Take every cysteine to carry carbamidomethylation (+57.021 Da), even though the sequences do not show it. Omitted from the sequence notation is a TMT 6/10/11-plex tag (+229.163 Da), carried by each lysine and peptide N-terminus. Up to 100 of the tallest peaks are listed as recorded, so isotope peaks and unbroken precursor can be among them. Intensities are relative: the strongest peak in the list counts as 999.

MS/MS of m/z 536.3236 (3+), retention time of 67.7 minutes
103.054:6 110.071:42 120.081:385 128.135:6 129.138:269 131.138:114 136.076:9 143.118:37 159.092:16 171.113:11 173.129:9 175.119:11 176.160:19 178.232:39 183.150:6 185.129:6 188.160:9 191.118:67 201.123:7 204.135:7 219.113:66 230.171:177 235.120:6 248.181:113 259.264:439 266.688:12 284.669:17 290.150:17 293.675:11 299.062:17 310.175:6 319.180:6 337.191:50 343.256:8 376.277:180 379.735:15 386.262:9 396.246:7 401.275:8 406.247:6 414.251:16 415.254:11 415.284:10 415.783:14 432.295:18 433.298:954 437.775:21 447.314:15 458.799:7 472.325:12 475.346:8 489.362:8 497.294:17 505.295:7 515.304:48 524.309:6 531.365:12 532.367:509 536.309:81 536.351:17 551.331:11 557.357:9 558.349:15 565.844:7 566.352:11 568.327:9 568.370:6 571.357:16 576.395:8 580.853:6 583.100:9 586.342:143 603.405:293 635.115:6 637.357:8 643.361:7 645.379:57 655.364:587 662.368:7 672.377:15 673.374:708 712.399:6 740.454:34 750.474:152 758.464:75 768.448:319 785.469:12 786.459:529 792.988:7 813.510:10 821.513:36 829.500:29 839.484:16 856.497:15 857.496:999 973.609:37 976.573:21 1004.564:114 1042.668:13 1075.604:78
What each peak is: 857.50: b7, 433.30: y2, 673.37: b5, 655.36: b5-H2O, 786.46: b6, 532.37: y3, 120.08: F immonium, 768.45: b6-H2O, 603.41: y4, 129.14: reporter ion, 376.28: y1, 230.17: whole tag, 750.47: y5, 586.34: b4, 131.14: reporter ion, 1004.56: b8, 1075.60: b9, 758.46: a6, 191.12: AF-CO internal, 219.11: AF internal, 645.38: a5, 515.30: b3, 143.12: AV-CO internal, 821.51: y6, 829.50: a7, 976.57: a8, 290.15: AFA internal, 497.29: b3-H2O, 839.48: b7-H2O, 558.35: a4, 266.69: y3²⁺, 171.11: AV internal, 568.33: b4-H2O, 386.26: a2, 173.13: SI-CO internal, 396.25: b2-H2O, 201.12: SI internal, 128.14: reporter ion, 185.13: IA internal
Putative peptide: PSTASIAFAVGK (prob. 99%)
Chemical formula: C68[13C]8H125N15[15N]2O20
Calculated monoisotopic mass: 1605.9496 Da
Bonds covered: 9 of 11
From protein: Putative sporulation hydrolase CotR (cotR, O06996)
Species: Bacillus subtilis
Observed mass: 1605.949 Da
Cleavage: one end was not made by the enzyme

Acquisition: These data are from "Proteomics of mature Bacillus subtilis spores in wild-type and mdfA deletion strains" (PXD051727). Sample from Bacillus subtilis PY79. Sample details: strain: PY79; material: mature spores; extract: high pH reversed-phase peptide fraction; fraction: 7. Peptides were produced with trypsin as the protease. For these measurements the instrument was Orbitrap Fusion.